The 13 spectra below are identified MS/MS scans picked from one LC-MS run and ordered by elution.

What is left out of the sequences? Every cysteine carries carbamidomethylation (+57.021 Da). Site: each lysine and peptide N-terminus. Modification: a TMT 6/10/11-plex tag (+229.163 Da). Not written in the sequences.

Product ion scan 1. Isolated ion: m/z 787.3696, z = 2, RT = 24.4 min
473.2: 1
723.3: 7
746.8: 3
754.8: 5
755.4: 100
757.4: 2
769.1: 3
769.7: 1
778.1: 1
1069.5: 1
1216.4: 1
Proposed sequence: QFM(ox)ACTQASER, 90%
Modifications: oxidation on M3
Chemical formula: C61[13C]4H105N18[15N]O22S2
Explained intensity: 5%
Residues the ladder does not order: Q1-A4, C5-R11
Interpreted peaks:
- 723.3: b4

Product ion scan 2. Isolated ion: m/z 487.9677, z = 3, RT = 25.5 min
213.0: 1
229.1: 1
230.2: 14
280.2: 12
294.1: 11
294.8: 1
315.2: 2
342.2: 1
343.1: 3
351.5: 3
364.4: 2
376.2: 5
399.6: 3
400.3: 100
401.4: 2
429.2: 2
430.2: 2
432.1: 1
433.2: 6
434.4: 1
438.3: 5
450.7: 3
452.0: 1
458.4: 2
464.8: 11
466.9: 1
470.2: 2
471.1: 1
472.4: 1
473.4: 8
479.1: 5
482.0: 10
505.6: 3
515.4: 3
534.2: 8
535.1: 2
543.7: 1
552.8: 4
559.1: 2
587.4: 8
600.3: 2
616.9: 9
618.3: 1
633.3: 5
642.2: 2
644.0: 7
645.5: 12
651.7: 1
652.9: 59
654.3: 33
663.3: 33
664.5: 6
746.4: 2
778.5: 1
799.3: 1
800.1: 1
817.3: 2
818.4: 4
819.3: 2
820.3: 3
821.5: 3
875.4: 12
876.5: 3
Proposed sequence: KPDETGK, 99%
Modifications: only the fixed ones
Chemical formula: C56[13C]12H115N12[15N]3O19
Explained intensity: 49%
Residues the ladder does not order: P2-D3
Interpreted peaks:
- 376.2: y1
- 433.2: y2
- 534.2: y3
- 663.3: y4
- 875.4: y6
- 438.3: y6++
- 587.4: b1
- 294.1: b1++
- 400.3: b3++
- 464.8: b4++
- 515.4: b5++
- 429.2: y6-H2O++
- 482.0: precursor-H2O+++
- 434.4: y2 iso1
- 535.1: y3 iso1
- 664.5: y4 iso1
- 876.5: y6 iso1

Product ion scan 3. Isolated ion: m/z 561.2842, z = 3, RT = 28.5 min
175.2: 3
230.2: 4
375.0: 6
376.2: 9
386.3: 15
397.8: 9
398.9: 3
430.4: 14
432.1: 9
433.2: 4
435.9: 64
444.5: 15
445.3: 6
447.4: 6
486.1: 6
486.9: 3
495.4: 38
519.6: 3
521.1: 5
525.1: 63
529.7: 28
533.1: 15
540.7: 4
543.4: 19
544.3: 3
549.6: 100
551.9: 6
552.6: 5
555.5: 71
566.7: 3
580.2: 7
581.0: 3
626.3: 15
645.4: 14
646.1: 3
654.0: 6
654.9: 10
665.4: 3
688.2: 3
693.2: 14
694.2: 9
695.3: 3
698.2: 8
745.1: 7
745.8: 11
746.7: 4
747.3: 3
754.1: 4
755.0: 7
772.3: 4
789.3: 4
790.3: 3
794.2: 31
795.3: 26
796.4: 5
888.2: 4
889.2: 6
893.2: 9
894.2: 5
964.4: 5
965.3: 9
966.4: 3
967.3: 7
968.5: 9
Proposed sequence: NAEGSTVTCTGSIR, 99%
Modifications: only the fixed ones
Chemical formula: C64[13C]4H117N20[15N]O26S
Explained intensity: 40%
Residues the ladder does not order: N1-S5, I13-R14
Interpreted peaks:
- 375.0: y3
- 432.1: y4
- 533.1: y5
- 693.2: y6
- 794.2: y7
- 397.8: y7++
- 893.2: y8
- 688.2: b5
- 789.3: b6
- 444.5: b7++
- 495.4: b8++
- 698.2: b12++
- 772.3: b6-NH3
- 435.9: b7-H2O++
- 645.4: b11-H2O++
- 555.5: precursor-H2O+++
- 894.2: y8 iso1

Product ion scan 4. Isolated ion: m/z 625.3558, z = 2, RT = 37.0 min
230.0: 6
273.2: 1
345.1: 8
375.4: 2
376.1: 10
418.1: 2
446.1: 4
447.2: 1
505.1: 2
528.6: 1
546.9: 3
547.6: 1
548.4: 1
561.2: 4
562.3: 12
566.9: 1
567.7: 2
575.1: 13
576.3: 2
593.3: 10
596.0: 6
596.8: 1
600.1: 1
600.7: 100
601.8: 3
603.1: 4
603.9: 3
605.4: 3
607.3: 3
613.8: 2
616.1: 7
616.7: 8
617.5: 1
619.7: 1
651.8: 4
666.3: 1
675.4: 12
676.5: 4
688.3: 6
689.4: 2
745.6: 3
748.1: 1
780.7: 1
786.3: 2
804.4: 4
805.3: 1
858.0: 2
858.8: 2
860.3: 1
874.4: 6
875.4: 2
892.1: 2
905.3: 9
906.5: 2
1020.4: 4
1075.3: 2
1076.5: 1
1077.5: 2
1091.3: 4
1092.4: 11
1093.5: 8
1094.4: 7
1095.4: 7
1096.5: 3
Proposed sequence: DTELGEK, 85%
Modifications: only the fixed ones
Chemical formula: C48[13C]8H94N10[15N]2O19
Explained intensity: 28%
Residues the ladder does not order: G5-E6
Interpreted peaks:
- 376.1: y1
- 562.3: y3
- 675.4: y4
- 804.4: y5
- 905.3: y6
- 345.1: b1
- 446.1: b2
- 575.1: b3
- 688.3: b4
- 874.4: b6
- 447.2: b2 iso1
- 676.5: y4 iso1
- 689.4: b4 iso1
- 805.3: y5 iso1
- 875.4: b6 iso1
- 906.5: y6 iso1

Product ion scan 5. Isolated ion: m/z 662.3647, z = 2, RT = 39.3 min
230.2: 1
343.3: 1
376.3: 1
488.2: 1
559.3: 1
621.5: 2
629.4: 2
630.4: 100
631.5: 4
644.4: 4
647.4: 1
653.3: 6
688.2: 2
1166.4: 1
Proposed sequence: EEAEM(ox)LK, 90%
Modifications: oxidation on M5
Chemical formula: C51[13C]8H100N10[15N]2O19S
Explained intensity: 7%
Residues the ladder does not order: E1-E2, E4-L6
Interpreted peaks:
- 376.3: y1
- 488.2: b2
- 559.3: b3
- 653.3: precursor-H2O++

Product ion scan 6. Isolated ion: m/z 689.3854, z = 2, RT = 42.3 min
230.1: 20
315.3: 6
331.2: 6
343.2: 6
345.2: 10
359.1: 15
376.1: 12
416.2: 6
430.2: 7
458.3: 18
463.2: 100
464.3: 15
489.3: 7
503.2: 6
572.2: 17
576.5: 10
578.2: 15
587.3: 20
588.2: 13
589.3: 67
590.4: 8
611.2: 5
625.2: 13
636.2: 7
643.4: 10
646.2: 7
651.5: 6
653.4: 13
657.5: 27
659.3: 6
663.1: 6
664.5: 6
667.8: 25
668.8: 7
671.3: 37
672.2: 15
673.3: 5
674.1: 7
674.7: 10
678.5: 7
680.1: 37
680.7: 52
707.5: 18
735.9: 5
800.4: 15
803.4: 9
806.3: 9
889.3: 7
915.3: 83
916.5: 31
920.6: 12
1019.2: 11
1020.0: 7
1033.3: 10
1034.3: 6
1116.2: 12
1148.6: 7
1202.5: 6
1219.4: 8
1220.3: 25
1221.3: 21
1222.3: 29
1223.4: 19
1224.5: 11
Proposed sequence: EVNVEDSK, 99%
Modifications: only the fixed ones
Chemical formula: C53[13C]8H102N12[15N]2O21
Explained intensity: 42%
Residues the ladder does not order: none
Interpreted peaks:
- 376.1: y1
- 463.2: y2
- 578.2: y3
- 806.3: y5
- 359.1: b1
- 458.3: b2
- 572.2: b3
- 671.3: b4
- 800.4: b5
- 915.3: b6
- 331.2: a1
- 430.2: a2
- 680.7: precursor-H2O++
- 464.3: y2 iso1
- 672.2: b4 iso1
- 916.5: b6 iso1

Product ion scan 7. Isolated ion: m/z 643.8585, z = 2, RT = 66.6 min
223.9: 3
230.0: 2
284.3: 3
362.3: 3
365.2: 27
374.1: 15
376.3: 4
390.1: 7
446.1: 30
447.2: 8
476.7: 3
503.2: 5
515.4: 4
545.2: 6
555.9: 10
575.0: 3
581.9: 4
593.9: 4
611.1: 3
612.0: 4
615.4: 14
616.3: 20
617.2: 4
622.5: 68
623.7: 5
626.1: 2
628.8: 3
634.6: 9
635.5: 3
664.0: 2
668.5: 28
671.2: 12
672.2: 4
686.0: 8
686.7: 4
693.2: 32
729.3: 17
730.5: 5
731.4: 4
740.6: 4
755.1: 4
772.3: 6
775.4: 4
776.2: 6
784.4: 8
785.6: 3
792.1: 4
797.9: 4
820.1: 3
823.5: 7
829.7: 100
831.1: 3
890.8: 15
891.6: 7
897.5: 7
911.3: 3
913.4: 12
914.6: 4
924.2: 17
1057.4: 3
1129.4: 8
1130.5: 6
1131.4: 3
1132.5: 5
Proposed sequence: CLLPAEAGAR, 90%
Modifications: only the fixed ones
Chemical formula: C52[13C]4H96N15[15N]O16S
Explained intensity: 15%
Residues the ladder does not order: P4-E6, A7-R10
Interpreted peaks:
- 374.1: y4
- 671.2: y7
- 897.5: y9
- 390.1: b1
- 616.3: b3
- 913.4: b6
- 784.4: b5 or y8
- 634.6: precursor-H2O++
- 617.2: b3 iso1
- 672.2: y7 iso1

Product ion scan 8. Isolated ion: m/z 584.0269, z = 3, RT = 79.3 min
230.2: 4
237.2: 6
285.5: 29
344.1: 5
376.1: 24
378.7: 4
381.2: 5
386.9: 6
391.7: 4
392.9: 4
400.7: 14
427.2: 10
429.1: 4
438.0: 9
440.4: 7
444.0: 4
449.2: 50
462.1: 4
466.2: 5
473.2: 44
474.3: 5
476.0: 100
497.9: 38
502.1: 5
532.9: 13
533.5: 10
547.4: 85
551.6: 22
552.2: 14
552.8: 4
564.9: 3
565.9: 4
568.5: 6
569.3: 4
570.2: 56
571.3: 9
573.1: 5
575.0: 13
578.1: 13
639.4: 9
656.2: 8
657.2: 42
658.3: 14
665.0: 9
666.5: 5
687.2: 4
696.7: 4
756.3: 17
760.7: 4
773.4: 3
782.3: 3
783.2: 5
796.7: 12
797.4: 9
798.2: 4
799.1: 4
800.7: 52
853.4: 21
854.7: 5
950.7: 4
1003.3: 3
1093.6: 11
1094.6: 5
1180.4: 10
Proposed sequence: REATLPPVSPPK, 99%
Modifications: only the fixed ones
Chemical formula: C74[13C]8H138N18[15N]2O21
Explained intensity: 70%
Residues the ladder does not order: R1-T4
Interpreted peaks:
- 376.1: y1
- 473.2: y2
- 237.2: y2++
- 570.2: y3
- 285.5: y3++
- 657.2: y4
- 756.3: y5
- 378.7: y5++
- 853.4: y6
- 427.2: y6++
- 476.0: y7++
- 687.2: b4
- 344.1: b4++
- 400.7: b5++
- 449.2: b6++
- 497.9: b7++
- 1093.6: b8
- 547.4: b8++
- 1180.4: b9
- 552.2: y3-H2O
- 782.3: b5-H2O
- 639.4: b10++ or y4-H2O
- 578.1: precursor-H2O+++
- 474.3: y2 iso1
- 571.3: y3 iso1
- 658.3: y4 iso1
- 1094.6: b8 iso1

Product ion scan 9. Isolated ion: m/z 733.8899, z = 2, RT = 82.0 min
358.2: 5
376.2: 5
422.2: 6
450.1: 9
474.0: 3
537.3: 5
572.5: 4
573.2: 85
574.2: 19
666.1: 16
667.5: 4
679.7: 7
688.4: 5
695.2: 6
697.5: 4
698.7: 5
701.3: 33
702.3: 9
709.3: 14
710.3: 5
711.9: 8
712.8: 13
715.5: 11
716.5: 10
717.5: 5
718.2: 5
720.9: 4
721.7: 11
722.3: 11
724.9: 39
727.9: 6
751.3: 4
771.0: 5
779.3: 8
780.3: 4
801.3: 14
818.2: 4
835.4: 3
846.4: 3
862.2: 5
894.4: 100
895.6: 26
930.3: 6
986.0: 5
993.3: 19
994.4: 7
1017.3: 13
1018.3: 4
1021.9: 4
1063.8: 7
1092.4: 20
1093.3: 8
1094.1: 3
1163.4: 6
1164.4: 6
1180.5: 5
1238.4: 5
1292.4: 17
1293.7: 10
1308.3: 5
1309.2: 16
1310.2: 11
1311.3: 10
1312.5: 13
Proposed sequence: GYSELDVVAER, 99%
Modifications: only the fixed ones
Chemical formula: C61[13C]4H104N15[15N]O22
Explained intensity: 57%
Residues the ladder does not order: A9-E10
Interpreted peaks:
- 474.0: y4
- 573.2: y5
- 801.3: y7
- 930.3: y8
- 1017.3: y9
- 1180.5: y10
- 450.1: b2
- 666.1: b4
- 779.3: b5
- 894.4: b6
- 993.3: b7
- 1092.4: b8
- 1292.4: b10
- 751.3: a5
- 724.9: precursor-H2O++
- 574.2: y5 iso1
- 780.3: b5 iso1
- 895.6: b6 iso1
- 994.4: b7 iso1
- 1018.3: y9 iso1
- 1093.3: b8 iso1

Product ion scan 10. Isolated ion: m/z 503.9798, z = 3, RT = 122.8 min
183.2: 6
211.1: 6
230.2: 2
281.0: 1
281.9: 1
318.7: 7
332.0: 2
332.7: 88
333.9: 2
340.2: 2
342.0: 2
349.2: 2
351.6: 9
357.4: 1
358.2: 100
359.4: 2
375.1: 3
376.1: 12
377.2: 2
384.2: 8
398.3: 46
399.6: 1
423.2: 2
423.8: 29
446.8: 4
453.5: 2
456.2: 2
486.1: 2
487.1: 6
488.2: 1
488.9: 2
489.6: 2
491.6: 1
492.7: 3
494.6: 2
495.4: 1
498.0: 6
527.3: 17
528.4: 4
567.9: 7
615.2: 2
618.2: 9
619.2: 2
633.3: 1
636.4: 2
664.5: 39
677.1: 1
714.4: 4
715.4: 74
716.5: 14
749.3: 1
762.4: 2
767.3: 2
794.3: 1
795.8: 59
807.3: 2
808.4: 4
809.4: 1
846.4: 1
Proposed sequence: LLAHMPLEK, 99%
Modifications: only the fixed ones
Chemical formula: C64[13C]8H122N14[15N]2O16S
Explained intensity: 75%
Residues the ladder does not order: L1-A3, L7-E8
Interpreted peaks:
- 376.1: y1
- 618.2: y3
- 715.4: y4
- 423.8: y5++
- 527.3: b3
- 664.5: b4
- 332.7: b4++
- 398.3: b5++
- 446.8: b6++
- 567.9: b8++
- 487.1: y2-H2O
- 358.2: y4++ or y1-H2O
- 498.0: precursor-H2O+++
- 377.2: y1 iso1
- 488.2: y2-H2O iso1
- 528.4: b3 iso1
- 619.2: y3 iso1
- 716.5: y4 iso1

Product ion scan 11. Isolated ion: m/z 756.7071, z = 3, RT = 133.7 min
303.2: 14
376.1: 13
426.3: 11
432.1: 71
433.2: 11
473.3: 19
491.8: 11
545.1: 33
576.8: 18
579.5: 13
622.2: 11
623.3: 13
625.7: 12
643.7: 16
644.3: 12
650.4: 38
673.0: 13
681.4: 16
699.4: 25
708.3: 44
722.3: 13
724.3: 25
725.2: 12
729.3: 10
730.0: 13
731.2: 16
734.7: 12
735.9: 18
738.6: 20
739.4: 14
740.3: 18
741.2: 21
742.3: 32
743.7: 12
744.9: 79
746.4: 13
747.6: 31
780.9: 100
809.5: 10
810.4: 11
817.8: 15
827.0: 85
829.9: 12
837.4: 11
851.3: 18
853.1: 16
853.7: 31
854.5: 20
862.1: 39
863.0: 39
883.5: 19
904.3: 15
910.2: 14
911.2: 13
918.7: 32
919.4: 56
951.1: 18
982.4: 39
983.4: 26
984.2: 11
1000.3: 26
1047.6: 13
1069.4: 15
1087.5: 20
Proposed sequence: YAYLLESTM(ox)NEYIEQR, 99%
Modifications: oxidation on M9
Chemical formula: C98[13C]4H155N22[15N]O33S
Explained intensity: 36%
Residues the ladder does not order: Y1-L4, L5-E6, T8-N10
Interpreted peaks:
- 303.2: y2
- 432.1: y3
- 545.1: y4
- 837.4: y6
- 643.7: y10++
- 740.3: b4
- 982.4: b6
- 1069.4: b7
- 780.9: b11++
- 862.1: b12++
- 919.4: b13++
- 1047.6: b15++
- 722.3: b4-H2O
- 650.4: b9-H2O++
- 708.3: y5 or y11++
- 433.2: y3 iso1

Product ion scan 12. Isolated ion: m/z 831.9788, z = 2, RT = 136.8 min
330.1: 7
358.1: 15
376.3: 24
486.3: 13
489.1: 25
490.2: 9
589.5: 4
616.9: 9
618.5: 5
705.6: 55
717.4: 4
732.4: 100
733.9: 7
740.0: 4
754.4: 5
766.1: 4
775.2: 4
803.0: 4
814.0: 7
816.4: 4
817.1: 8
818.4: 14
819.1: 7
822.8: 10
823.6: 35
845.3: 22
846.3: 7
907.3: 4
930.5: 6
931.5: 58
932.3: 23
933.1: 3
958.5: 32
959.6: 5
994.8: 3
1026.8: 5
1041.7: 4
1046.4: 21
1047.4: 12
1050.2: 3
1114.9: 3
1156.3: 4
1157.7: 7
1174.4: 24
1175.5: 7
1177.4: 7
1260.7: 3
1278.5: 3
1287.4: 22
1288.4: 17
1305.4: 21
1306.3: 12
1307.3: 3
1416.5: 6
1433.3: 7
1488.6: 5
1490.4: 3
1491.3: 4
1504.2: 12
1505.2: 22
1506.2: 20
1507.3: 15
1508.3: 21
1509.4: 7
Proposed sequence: QQMDLISELK, 99%
Modifications: only the fixed ones
Chemical formula: C67[13C]8H129N15[15N]2O22S
Explained intensity: 69%
Residues the ladder does not order: none
Interpreted peaks:
- 376.3: y1
- 489.1: y2
- 618.5: y3
- 705.6: y4
- 818.4: y5
- 931.5: y6
- 1046.4: y7
- 1177.4: y8
- 1305.4: y9
- 358.1: b1
- 486.3: b2
- 616.9: b3
- 732.4: b4
- 845.3: b5
- 958.5: b6
- 1174.4: b8
- 1287.4: b9
- 330.1: a1
- 930.5: a6
- 822.8: precursor-H2O++
- 490.2: y2 iso1
- 846.3: b5 iso1
- 932.3: y6 iso1
- 959.6: b6 iso1
- 1047.4: y7 iso1
- 1175.5: b8 iso1
- 1288.4: b9 iso1
- 1306.3: y9 iso1

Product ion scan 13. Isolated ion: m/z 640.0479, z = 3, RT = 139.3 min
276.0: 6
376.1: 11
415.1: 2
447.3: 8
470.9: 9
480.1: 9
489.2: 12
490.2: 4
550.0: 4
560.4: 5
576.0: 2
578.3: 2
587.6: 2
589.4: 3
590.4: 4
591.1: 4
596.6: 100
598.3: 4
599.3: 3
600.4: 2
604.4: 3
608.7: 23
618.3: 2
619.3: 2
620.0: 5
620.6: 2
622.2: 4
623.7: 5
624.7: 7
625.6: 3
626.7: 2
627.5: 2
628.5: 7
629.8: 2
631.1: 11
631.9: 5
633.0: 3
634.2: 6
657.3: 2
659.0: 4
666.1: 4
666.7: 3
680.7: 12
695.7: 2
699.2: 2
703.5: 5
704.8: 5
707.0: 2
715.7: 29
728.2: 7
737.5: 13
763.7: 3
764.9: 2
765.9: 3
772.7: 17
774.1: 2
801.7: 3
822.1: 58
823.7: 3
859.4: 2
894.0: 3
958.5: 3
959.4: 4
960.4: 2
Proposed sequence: TLSQLSVQEDVKI, 90%
Modifications: only the fixed ones
Chemical formula: C79[13C]8H150N18[15N]2O27
Explained intensity: 20%
Residues the ladder does not order: T1-S6, Q8-E9, D10-V11, K12-I13
Interpreted peaks:
- 489.2: y2
- 703.5: y4
- 859.4: b6
- 958.5: b7
- 480.1: b7++
- 608.7: b9++
- 715.7: b11++
- 470.9: b7-H2O++
- 490.2: y2 iso1

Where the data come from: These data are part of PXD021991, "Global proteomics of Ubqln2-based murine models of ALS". Organisms in this study: Homo sapiens and Mus musculus. Urea lysis, reduction/alkylation, methanol-chloroform precipitation, LysC/trypsin digestion, TMT10-plex labelling, basic-pH reversed-phase fractionation (12 fractions), nanoLC C18 with SPS-MS3 on an Orbitrap Fusion. Recorded for this sample: material: hippocampus; tmt channels: Ubqln2 knockout and wild type littermates mixed; method: TMT10-plex SPS-MS3, Orbitrap Fusion; fraction: 7. For digestion, trypsin was used. The spectra were recorded with CID fragmentation. Expect fragment mass errors of up to 0.5 m/z.